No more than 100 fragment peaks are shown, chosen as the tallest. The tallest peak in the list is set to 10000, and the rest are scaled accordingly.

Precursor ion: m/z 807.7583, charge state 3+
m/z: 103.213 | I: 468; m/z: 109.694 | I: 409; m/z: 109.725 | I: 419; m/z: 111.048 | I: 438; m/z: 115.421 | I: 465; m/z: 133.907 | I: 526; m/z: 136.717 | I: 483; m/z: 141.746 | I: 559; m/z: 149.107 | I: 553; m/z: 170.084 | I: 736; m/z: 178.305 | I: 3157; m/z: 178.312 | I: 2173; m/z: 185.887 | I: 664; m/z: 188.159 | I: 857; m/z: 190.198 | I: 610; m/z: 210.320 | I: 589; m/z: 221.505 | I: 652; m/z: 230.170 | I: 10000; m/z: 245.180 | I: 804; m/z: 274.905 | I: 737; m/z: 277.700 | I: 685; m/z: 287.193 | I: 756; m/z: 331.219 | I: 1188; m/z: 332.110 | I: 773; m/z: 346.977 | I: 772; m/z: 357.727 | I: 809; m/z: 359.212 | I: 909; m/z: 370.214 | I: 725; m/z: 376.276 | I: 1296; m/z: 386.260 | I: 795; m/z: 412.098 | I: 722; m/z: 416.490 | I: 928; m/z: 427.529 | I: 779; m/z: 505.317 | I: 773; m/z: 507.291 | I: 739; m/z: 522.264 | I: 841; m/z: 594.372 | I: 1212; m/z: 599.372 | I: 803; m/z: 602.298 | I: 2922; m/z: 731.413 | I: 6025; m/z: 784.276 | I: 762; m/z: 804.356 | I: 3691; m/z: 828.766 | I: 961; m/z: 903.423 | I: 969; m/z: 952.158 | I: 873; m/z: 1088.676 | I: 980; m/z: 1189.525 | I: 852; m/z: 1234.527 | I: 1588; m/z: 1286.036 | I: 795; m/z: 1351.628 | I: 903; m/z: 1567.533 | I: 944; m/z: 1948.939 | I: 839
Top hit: (tmt)-EQDSDVSEDVK(tmt)PEEK(tmt)
Probability correct: 99%
Chemical formula: C94[13C]12H172N21[15N]3O39; Precursor mass error: +0.1 ppm; Share of listed intensity explained: 51%; Cleavages seen: 9 of 14; Source protein: SWI/SNF complex subunit SMARCC1 (Smarcc1, P97496); Stretches of unproven order: Q2-D3, S4-D5, S7-D9, P12-E13
Fragment matches: 230.170: cleaved tag, 731.413: y4+, 804.356: b5+, 602.298: b3+, 1234.527: b9+, 376.276: y1+, 594.372: y6++, 331.219: a1+, 1088.676: y5+, 903.423: b6+, 359.212: b1+, 332.110: internal-SED, 505.317: y2+

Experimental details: Species: Mus musculus. Digestion enzyme: trypsin. Acquisition details: instrument Orbitrap Fusion Lumos, fragmentation HCD.